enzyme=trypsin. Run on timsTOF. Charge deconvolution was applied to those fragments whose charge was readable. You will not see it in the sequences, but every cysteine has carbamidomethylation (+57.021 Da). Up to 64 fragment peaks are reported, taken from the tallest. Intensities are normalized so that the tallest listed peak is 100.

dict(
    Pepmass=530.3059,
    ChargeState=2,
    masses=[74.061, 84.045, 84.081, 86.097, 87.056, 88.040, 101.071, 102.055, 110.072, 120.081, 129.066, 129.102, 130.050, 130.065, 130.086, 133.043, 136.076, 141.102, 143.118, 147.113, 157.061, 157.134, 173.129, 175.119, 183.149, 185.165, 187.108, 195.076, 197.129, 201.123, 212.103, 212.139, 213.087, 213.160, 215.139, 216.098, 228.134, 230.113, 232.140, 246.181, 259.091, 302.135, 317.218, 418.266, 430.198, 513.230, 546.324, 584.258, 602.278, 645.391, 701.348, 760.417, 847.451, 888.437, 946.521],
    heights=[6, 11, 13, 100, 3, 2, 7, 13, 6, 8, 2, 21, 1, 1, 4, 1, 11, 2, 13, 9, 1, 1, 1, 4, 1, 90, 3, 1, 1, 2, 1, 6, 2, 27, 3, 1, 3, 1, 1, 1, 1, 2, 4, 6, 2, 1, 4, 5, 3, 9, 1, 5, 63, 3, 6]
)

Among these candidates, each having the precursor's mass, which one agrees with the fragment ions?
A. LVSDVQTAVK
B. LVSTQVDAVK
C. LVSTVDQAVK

A

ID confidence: very strong, 99%
Fragment ions:
- 86.097: imm(L/I)
- 185.165: a2
- 847.451: y8
- 213.160: b2
- 129.102: y1-H2O
- 84.081: imm(K-NH3)
- 84.045: imm(Q-NH3)
- 147.113: y1
- 645.391: y6
- 101.071: imm(Q)
- 418.266: y4
- 946.521: y9
- 74.061: imm(T)
- 760.417: y7
- 130.086: y1-NH3
- 546.324: y5
- 317.218: y3
- 228.134: internal VQ
- 187.108: internal VS
- 88.040: imm(D)
- 302.135: internal VSD
- 212.103: internal QT-H2O
- 230.113: internal QT
- 246.181: y2